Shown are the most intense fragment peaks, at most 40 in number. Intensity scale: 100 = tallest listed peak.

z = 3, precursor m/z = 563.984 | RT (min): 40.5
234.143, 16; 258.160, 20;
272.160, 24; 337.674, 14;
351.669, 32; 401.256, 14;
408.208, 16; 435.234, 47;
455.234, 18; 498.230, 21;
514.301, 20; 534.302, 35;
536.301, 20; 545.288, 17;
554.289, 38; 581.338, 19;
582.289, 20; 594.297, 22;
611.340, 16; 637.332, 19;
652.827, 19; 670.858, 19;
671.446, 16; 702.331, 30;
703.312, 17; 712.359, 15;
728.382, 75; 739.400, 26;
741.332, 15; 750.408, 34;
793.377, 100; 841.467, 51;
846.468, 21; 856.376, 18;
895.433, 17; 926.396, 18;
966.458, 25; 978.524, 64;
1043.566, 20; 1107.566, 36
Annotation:
435.234	y3 +PYR
534.302	y4 +V
728.382	y6 +GH
841.467	y7 +L
978.524	y8 +H
1107.566	y9 +E
554.289	y9 2+
739.400	y13 2+
272.160	internal-ISA
Sequence: VISALVEHLGHVPYR
Confidence: 99%
Chemical formula: C78H124N22O20
Bond coverage: 7 of 14
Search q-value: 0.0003
Measured neutral mass: 1688.930 Da

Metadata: This one is from Arabidopsis thaliana. Conditions of this sample: extract: IgG bead affinity purification, in-gel tryptic digest. Enzyme used for proteolysis: trypsin. Instrument for these spectra: maXis.